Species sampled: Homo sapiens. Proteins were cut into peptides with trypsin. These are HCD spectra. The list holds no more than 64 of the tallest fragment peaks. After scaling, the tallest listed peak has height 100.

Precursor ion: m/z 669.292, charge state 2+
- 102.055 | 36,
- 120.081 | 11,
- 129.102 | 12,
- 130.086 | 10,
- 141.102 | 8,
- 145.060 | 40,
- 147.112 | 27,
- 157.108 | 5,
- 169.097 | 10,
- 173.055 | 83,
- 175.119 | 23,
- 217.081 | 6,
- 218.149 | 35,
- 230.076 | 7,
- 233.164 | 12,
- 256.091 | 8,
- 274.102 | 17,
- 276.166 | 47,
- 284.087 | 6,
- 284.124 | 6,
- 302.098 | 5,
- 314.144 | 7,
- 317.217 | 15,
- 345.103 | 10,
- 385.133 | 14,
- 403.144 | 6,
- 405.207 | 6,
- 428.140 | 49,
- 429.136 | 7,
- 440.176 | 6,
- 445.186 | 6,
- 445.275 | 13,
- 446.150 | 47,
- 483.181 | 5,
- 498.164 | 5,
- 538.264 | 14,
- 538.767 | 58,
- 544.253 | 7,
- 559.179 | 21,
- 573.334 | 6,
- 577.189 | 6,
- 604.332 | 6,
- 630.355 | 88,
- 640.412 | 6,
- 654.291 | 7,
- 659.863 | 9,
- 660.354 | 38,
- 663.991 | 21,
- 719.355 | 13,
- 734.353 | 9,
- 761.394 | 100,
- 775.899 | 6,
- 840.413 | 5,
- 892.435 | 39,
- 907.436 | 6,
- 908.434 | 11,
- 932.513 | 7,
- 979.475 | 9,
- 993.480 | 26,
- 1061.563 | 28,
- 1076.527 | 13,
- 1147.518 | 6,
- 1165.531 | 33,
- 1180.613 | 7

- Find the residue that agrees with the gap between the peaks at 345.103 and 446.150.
  Subtraction gives 101.047, which matches the residue mass of threonine (T) (101.048).

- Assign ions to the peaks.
  102.055 = Imm-E, 129.102 = y1-H2O, 130.086 = y1-NH3, 145.060 = a1, 147.112 = y1, 173.055 = b1, 217.081 = internal DT, 218.149 = y2, 230.076 = b2, 256.091 = internal GDT-H2O, 274.102 = internal GDT, 314.144 = internal GQQ, 317.217 = y3, 345.103 = b3, 428.140 = b4-H2O, 445.186 = internal MGQQ, 445.275 = y4, 446.150 = b4, 559.179 = b5-H2O, 573.334 = y5, 577.189 = b5, 630.355 = y6, 761.394 = y7, 892.435 = y8, 993.480 = y9, 1147.518 = y11-H2O, 1165.531 = y11

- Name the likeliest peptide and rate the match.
  1. [Carbamyl]-EGDTMMGQQVAK	0.99

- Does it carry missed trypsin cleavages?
  No missed cleavages.

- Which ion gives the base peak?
  m/z 761.394 corresponds to y7, i.e. the last 7 residues (MGQQVAK), charge 1+.